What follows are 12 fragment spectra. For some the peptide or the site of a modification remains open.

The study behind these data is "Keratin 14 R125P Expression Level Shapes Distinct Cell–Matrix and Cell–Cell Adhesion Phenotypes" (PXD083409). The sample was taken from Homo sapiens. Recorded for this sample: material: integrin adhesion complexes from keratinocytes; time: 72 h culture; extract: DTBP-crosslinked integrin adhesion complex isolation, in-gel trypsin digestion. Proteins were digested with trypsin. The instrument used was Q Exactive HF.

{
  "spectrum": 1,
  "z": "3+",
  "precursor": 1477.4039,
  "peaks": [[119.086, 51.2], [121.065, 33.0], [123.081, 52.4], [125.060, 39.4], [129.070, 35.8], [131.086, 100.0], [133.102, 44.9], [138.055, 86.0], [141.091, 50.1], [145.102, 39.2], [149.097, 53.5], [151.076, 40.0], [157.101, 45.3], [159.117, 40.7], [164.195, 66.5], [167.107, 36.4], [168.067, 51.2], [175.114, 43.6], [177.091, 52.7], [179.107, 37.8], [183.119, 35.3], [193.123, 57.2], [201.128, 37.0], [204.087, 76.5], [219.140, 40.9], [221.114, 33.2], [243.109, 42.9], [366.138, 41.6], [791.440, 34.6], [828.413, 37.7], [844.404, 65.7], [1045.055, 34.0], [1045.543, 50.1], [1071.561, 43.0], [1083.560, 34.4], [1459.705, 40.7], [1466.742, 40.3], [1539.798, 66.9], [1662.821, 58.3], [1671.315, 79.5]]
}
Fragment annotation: y6 844.404; y13 1539.798; y29^2+ 1671.315; b3 +GGQ 243.109; y29-NH3^2+ 1662.821; b11-H2O 1071.561
Best match: GGQLSFTDLGLPPTDHLQASFGFQTFQPSGILLDHQTW(ox)TR (less likely)

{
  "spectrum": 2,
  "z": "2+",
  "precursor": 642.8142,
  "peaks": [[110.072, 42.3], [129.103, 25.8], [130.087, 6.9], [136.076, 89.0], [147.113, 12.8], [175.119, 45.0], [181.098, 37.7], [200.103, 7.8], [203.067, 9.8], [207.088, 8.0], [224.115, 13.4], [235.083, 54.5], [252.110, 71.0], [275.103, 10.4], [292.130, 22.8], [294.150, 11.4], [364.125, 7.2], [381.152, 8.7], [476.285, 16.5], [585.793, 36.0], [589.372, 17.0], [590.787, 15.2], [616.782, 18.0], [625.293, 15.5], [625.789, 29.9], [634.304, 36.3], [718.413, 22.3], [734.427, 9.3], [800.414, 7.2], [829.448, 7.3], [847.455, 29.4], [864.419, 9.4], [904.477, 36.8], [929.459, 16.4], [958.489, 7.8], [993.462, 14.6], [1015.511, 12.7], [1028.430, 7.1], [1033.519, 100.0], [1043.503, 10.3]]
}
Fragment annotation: y1 +R 175.119; y4 +STL 476.285; y5 +I 589.372; y6 +E 718.413; y7 +E(cam) 904.477; y8 +E 1033.519; y9^2+ +H 585.793; b2 +NH 252.110; b3 +E 381.152; y8-H2O 1015.511; b2-NH3 235.083; b3-NH3 364.125; a2 224.115; prec-NH3^2+ 634.304; immonium H 110.072
Best match: NHEE(cam)EISTLR (more likely than not)

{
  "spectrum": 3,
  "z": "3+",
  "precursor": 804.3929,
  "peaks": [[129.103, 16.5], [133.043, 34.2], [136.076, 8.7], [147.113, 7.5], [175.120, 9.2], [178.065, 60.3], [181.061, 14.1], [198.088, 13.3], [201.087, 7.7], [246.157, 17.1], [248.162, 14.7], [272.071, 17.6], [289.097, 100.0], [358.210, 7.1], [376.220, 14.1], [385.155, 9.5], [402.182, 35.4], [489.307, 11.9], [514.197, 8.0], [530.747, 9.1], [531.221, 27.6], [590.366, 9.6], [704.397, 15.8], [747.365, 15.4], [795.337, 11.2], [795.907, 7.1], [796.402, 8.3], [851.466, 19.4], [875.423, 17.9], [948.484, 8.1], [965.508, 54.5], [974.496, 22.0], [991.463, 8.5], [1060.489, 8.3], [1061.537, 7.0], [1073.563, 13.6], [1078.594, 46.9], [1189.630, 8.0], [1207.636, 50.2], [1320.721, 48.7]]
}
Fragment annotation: y1 +R 175.120; y2 +A 246.157; y7 747.365; y8 +Q 875.423; y9 +V 974.496; y10 +V 1073.563; b8 795.337; b10 +PV 991.463; b11-H2O 1060.489; b11-H2O^2+ 530.747
Best match: N(deam)GNHVANSPVSIM(ox)VVQSEIGDAR (about even); alternatively NGN(deam)HVANSPVSIM(ox)VVQSEIGDAR (less likely); alternatively NGNHVAN(deam)SPVSIM(ox)VVQSEIGDAR (less likely)
The peaks do not settle the modification site.

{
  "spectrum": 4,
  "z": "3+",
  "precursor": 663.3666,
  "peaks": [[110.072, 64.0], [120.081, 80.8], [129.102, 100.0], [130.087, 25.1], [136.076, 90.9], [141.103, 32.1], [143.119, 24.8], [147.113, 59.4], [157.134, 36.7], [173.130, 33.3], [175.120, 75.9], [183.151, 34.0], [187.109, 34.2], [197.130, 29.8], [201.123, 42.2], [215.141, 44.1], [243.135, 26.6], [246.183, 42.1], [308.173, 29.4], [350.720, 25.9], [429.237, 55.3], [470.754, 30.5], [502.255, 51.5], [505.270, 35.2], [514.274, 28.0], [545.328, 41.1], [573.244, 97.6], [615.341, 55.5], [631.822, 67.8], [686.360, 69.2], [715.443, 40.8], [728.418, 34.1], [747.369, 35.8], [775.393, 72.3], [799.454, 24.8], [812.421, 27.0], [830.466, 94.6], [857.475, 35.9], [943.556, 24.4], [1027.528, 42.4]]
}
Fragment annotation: y1 +K 147.113; y2 +V 246.183; y5 +LAD 545.328; y7 +GI 715.443; y8 +D 830.466; y9 +I 943.556; b4 502.255; b5 +L 615.341; b5^2+ 308.173; b6 +L 728.418; b7 +E 857.475; b7^2+ 429.237; y1-H2O 129.102; y1-NH3 130.087; b8-H2O^2+ 470.754; b9-H2O 1027.528; b9-H2O^2+ 514.274; immonium H 110.072
Best match: GH(cam)LHLLETSIDGILADVK (about even); alternatively GHLH(cam)LLETSIDGILADVK (less likely)
The peaks do not settle the modification site.

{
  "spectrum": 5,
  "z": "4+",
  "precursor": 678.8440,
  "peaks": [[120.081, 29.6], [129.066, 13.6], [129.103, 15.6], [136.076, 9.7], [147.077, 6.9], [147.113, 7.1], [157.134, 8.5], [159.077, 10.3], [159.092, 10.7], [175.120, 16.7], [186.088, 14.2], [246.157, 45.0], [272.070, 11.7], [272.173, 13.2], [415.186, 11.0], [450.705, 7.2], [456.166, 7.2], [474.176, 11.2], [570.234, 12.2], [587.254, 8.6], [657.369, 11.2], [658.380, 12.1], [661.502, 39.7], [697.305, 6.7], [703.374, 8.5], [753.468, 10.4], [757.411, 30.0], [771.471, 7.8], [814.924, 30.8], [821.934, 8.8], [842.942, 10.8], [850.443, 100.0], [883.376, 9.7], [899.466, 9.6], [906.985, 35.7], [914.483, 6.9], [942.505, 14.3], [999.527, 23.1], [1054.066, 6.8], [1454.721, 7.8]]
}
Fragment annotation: y1 +R 175.120; y2 +A 246.157; y11^2+ 657.369; y13^2+ +AE 757.411; y14^2+ +D 814.924; y15^2+ +A 850.443; y16^2+ +I 906.985; y17^2+ +A 942.505; y18^2+ +N 999.527; b4 474.176; b2-NH3 272.070; b4-H2O 456.166; b5-NH3 570.234; b6-H2O 697.305; b8-NH3 883.376; int AN 186.088
Best match: QC(cam)ANLQNAIADAEQRGELALK(cam)DAR (less likely)

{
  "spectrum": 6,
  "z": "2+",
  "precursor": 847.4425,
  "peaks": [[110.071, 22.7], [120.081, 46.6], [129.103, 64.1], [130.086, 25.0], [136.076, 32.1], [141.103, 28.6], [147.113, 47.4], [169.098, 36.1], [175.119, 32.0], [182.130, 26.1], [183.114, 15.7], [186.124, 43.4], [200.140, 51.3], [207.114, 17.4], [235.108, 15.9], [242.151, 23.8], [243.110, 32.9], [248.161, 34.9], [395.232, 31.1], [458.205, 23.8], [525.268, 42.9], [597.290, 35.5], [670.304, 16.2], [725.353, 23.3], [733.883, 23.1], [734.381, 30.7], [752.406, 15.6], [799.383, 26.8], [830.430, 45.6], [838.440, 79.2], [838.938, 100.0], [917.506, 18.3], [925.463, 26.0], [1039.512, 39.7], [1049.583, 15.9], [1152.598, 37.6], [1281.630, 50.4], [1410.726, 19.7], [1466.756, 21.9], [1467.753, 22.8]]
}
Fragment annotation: y1 +K 147.113; y2 +T 248.161; y3 +F 395.232; y5 +SD 597.290; y6 +Q 725.353; y7 +L 838.440; y8 +S 925.463; y9 +N 1039.512; y10 +I 1152.598; y11 +E 1281.630; y12 +K(cam) 1466.756; y12^2+ 733.883; y1-H2O 129.103; y1-NH3 130.086; b4-NH3 525.268; b6-NH3 752.406; a2 200.140; prec-NH3^2+ 838.938; int LQ 242.151; immonium F 120.081; y12^2+ isotope 734.381; y12 isotope 1467.753
Best match: QVK(cam)EINSLQSDFTK (more likely than not)

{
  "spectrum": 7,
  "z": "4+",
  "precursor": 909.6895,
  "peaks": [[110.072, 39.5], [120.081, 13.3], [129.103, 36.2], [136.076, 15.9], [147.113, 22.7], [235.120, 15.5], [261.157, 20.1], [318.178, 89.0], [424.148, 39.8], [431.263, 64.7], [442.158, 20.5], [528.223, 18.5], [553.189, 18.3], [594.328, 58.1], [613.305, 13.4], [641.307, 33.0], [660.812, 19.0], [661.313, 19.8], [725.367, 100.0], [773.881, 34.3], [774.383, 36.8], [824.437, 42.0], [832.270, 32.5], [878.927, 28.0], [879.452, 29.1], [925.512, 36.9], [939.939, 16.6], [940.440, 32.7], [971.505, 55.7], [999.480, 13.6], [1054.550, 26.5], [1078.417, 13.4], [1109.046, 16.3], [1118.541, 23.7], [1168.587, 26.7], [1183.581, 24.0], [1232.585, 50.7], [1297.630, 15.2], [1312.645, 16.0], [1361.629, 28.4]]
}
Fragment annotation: no ion series assigned
Best match: no peptide assigned

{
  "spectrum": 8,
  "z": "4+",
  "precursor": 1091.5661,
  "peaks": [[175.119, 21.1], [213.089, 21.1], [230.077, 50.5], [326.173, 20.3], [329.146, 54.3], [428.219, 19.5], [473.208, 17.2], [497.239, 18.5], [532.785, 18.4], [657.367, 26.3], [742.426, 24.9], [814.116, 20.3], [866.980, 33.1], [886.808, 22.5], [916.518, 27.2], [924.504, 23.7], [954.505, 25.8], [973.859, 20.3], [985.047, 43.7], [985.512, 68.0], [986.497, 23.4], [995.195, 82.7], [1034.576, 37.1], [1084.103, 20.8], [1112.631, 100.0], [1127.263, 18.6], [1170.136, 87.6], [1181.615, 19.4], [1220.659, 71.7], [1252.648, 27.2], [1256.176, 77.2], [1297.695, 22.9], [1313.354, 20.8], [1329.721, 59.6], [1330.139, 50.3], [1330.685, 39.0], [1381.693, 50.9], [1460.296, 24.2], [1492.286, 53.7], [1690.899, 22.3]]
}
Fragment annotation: y1 +R 175.119; y9^2+ 532.785; y15^2+ 866.980; y16^2+ +V 916.518; y17^2+ +H 985.047; y18^2+ +V 1034.576; y19^2+ +V 1084.103; y20^2+ +G 1112.631; b2 +N(deam)N 230.077; b3 +V 329.146; b4 +V 428.219; b9 985.512; b11 +PV 1181.615; b12 +A 1252.648; b13 +E 1381.693; b5-H2O 497.239; int PD 213.089; int EPV 326.173; int PDIM(ox) 473.208
Best match: N(deam)NVVSVNKEPVAEPDIM(ox)ATNGVVHVITNVLQPPANRPQER (more likely than not); alternatively NN(deam)VVSVNKEPVAEPDIM(ox)ATNGVVHVITNVLQPPANRPQER (less likely); alternatively N(deam)NVVSVNKEPVAEP(ox)DIMATNGVVHVITNVLQPPANRPQER (less likely)
The peaks do not settle the modification site.
From protein: Transforming growth factor-beta-induced protein ig-h3 (TGFBI, Q15582)

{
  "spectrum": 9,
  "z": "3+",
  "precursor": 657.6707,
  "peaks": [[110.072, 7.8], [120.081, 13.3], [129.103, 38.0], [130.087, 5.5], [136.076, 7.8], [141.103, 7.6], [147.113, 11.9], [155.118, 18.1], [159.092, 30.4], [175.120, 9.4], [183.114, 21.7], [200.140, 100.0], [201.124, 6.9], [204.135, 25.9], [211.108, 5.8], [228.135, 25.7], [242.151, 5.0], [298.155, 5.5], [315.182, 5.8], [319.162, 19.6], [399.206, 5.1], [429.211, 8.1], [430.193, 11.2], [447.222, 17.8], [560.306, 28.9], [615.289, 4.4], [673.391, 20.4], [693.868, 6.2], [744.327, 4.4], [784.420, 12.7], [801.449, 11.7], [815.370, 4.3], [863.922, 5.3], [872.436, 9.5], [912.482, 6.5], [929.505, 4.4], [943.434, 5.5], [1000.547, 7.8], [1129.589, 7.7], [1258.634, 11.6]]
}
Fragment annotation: y1 +K 147.113; y2 +G 204.135; y3 +N(deam) 319.162; y4 +Q 447.222; y5 +L 560.306; y6 +L 673.391; y7 +Q 801.449; y8 +Q 929.505; y9 +A 1000.547; y10 +E 1129.589; y11 +E 1258.634; y12^2+ +K 693.868; y15^2+ +GNW 872.436; b2 +NL 228.135; y1-H2O 129.103; y1-NH3 130.087; y4-H2O 429.211; y4-NH3 430.193; y7-NH3 784.420; y8-NH3 912.482; y15-NH3^2+ 863.922; b2-NH3 211.108; a2 200.140; int QL 242.151; int WK 315.182; immonium W 159.092
Best match: NLGNWKEEAQQLLQN(deam)GK (almost certain)
From protein: Laminin subunit gamma-2 (LAMC2, Q13753)

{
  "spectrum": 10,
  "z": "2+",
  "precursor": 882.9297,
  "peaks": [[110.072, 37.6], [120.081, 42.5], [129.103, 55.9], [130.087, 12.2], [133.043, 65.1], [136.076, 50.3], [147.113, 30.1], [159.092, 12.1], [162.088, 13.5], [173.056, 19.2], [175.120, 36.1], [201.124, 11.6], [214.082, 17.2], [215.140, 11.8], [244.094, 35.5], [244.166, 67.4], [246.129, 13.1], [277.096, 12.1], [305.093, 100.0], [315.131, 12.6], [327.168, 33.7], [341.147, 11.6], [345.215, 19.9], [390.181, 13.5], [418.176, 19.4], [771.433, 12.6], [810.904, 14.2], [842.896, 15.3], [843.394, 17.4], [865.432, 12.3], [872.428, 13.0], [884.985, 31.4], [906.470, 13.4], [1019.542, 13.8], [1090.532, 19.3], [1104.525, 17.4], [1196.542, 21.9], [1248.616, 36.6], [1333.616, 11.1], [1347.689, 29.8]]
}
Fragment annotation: y1 +K 147.113; y2 +P 244.166; y9 1019.542; y11 +N(deam)N 1248.616; y12 +V 1347.689; y14^2+ +C(cam)I 810.904; b3 +SGC(cam) 305.093; b4 +I 418.176; y1-H2O 129.103; y1-NH3 130.087; a3 277.096; a4 390.181; immonium F 120.081; immonium C(cam) 133.043
Best match: SGC(cam)IVN(deam)NLAEFTVDPK (about even); alternatively SGC(cam)IVNN(deam)LAEFTVDPK (about even)
The peaks do not settle the modification site.
From protein: Filamin-B (FLNB, O75369)

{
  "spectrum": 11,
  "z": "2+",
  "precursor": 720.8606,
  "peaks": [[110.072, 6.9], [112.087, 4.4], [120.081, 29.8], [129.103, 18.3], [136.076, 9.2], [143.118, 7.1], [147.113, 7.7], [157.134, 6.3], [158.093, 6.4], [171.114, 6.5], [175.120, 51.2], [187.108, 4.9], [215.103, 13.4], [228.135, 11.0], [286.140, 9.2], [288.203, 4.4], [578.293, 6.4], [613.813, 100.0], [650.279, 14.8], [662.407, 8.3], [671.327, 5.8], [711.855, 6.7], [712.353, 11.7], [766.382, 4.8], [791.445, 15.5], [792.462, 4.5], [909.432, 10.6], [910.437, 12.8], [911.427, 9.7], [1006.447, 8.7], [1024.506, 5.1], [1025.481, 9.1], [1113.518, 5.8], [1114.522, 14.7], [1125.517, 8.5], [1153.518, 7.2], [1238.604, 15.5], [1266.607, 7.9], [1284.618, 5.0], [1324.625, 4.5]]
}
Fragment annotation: y1 +R 175.120; y2 +L 288.203; y5 +INF 662.407; y6 +E 791.445; y9^2+ +LND(na) 578.293; y10^2+ +A 613.813; y11^2+ +D 671.327; b2 +VD 215.103; b3 +A 286.140; b6 +LND(na) 650.279; b9 +EIN 1006.447; b10 +F 1153.518; b11 +L 1266.607; y1-NH3 158.093; y7-H2O 910.437; y7-NH3 911.427; y11-NH3 1324.625; a2 187.108; a10 1125.517; a11 1238.604; prec-H2O^2+ 711.855; prec-NH3^2+ 712.353; int LN 228.135; immonium R-NH3 112.087; immonium F 120.081
Best match: VDALNDEINFLR and a sodium ion in place of a proton (+21.982 Da), position not fixed by the fragments (highly likely)
From protein: Keratin, type II cytoskeletal 7 (KRT7, P08729)

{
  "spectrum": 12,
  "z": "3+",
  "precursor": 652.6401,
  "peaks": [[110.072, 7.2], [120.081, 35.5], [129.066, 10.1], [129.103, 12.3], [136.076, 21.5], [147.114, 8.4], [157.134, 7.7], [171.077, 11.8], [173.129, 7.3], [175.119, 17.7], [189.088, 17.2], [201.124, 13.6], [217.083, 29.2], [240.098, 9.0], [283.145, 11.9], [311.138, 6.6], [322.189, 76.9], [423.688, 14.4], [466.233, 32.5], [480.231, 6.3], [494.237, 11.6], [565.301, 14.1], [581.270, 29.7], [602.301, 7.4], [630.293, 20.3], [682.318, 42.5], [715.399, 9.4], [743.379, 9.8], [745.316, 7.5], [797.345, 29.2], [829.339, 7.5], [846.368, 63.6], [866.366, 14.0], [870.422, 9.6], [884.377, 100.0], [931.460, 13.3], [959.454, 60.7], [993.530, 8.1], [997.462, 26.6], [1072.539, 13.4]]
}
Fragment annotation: no ion series assigned
Best match: unidentified